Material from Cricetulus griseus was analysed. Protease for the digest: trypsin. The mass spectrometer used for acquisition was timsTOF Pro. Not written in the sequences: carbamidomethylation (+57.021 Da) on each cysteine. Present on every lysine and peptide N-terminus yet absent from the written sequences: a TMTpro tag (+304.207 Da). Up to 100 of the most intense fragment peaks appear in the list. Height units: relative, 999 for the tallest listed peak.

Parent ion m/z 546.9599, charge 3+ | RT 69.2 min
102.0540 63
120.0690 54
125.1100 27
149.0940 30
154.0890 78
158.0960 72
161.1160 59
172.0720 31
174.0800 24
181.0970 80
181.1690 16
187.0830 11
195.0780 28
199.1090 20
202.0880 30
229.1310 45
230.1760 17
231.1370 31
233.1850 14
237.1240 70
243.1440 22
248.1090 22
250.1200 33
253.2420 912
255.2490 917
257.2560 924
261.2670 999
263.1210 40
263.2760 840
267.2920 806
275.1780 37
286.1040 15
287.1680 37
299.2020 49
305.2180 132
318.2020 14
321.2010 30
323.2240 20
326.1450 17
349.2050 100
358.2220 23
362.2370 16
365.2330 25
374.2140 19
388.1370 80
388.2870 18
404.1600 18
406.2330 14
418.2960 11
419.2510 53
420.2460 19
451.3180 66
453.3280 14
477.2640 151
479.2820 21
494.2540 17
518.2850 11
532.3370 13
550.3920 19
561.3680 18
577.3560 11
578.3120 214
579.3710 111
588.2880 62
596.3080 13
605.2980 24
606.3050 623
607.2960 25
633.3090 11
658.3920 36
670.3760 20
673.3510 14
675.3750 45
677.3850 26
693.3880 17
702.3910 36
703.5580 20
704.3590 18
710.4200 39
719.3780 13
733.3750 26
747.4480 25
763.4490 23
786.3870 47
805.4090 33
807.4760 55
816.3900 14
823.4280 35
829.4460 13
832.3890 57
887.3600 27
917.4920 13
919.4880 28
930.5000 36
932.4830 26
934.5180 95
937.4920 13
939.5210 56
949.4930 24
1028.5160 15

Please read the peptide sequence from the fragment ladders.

Precursor m/z 546.9599, charge 3+, neutral mass 1637.858 Da.

y series | from C-terminus | start H2O + H+ (19.018):
y1 451.3180: +432.3002 = K(+304.21)
y2 579.3710: +128.0530 = Q
y3 710.4200: +131.0490 = M
y4 807.4760: +97.0560 = P
Taking the last y ion from MH+ leaves 831.39 = residues left unassigned

b series, reading in from the N-terminus, initial value a proton (1.007):
b1 420.2460: +419.2387 = D with the terminal +304.21
b2 477.2640: +57.0180 = G
b3 606.3050: +129.0410 = E
b5 832.3890: +226.0840 = a gap that may be E + P (this step gives no order)

Partial sequence: DGE(226.0840 Da)PMQK.

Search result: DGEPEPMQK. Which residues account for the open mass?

Gap 226.0840 -> PE (226.095)
Calculated mass 1637.858 Da; observed 1637.858 Da.

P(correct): 0.99
Peak annotations: 102.0540 = imm(E); 420.2460 = b1+; 451.3180 = y1+; 477.2640 = b2+; 561.3680 = y2-H2O+; 578.3120 = a3+; 579.3710 = y2+; 588.2880 = b3-H2O+; 606.3050 = b3+; 693.3880 = y3-NH3+; 710.4200 = y3+; 807.4760 = y4+; 832.3890 = b5+; 919.4880 = y5-NH3+